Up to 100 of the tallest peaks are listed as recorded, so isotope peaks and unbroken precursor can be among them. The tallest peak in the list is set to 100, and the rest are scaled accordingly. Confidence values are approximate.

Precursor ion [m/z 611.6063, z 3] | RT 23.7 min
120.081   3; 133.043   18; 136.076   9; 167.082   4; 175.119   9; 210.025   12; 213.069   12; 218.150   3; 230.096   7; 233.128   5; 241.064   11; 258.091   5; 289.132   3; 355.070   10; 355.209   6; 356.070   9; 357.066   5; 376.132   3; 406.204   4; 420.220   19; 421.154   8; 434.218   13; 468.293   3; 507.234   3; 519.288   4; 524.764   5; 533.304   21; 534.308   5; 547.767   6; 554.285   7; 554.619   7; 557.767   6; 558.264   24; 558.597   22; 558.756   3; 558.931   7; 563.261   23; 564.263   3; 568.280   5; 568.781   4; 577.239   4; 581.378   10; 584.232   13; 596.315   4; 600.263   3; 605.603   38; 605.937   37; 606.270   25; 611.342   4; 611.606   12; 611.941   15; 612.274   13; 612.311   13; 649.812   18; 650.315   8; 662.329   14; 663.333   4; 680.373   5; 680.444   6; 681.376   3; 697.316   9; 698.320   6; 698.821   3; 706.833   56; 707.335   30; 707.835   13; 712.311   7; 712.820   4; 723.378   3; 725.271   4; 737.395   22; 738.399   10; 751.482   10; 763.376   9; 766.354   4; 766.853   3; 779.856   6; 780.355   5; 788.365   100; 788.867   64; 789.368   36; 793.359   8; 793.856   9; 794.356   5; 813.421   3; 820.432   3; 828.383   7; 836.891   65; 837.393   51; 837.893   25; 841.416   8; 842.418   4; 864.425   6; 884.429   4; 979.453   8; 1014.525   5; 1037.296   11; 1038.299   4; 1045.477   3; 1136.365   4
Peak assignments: 133.043 a(1)+, 136.076 Imm-Y, 175.119 y(1)+, 230.096 a(2)+, 258.091 b(2)+, 289.132 y(2)-NH3+, 421.154 b(3)+, 434.218 y(3)+, 558.264 y(13)+++, 558.597 y(13)+++ iso1, 558.931 y(13)+++ iso2, 563.261 y(4)+, 564.263 y(4)+ iso1, 568.280 y(9)++, 568.781 y(9)++ iso1, 577.239 b(9)-H2O++, 605.603 prec-H2O+++, 605.937 prec-H2O+++ iso1, 606.270 prec-H2O+++ iso2, 611.606 prec+++, 611.941 prec+++ iso1, 612.274 prec+++ iso2, 649.812 y(10)++, 650.315 y(10)++ iso1, 662.329 y(5)+, 663.333 y(5)+ iso1, 706.833 y(11)++, 707.335 y(11)++ iso1, 707.835 y(11)++ iso2, 763.376 y(6)+, 779.856 y(12)-NH3++, 780.355 y(12)-NH3++ iso1, 788.365 y(12)++, 788.867 y(12)++ iso1, 789.368 y(12)++ iso2, 828.383 y(13)-NH3++, 836.891 y(13)++, 837.393 y(13)++ iso1, 837.893 y(13)++ iso2, 864.425 y(7)+, 979.453 y(8)+
Interpretation: C(+57.02)PYNYRDTTVEQMR - 99%
Modifications: carbamidomethylation on C1
Calculated mass: 1831.7982 Da
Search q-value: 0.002
Precursor neutral mass: 1831.797 Da
Stretches of unproven order: Q12-M13

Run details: Digestion of the proteins employed trypsin. The instrument used was Q Exactive.